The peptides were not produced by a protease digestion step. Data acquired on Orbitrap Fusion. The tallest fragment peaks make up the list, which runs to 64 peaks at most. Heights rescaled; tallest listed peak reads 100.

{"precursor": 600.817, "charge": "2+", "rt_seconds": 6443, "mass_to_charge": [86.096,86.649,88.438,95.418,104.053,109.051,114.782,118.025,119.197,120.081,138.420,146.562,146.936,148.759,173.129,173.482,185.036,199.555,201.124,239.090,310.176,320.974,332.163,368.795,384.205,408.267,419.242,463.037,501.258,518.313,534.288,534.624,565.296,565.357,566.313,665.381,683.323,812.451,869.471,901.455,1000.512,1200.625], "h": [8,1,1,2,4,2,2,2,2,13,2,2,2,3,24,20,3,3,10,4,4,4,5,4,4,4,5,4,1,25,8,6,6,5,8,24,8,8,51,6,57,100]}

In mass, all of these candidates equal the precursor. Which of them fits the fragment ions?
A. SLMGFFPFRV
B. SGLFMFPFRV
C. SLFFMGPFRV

Choose A, SLMGFFPFRV. b and y ions that find a matching peak: 8 for A, 3 for B and 4 for C.

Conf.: 0.99
Labelled peaks: 86.096 (imm. L/I) | 104.053 (imm. M) | 120.081 (imm. F) | 173.129 (a2) | 201.124 (b2) | 332.163 (b3) | 518.313 (y4) | 665.381 (y5) | 683.323 (b6) | 812.451 (y6) | 869.471 (y7) | 1000.512 (y8) | 1200.625 (precursor)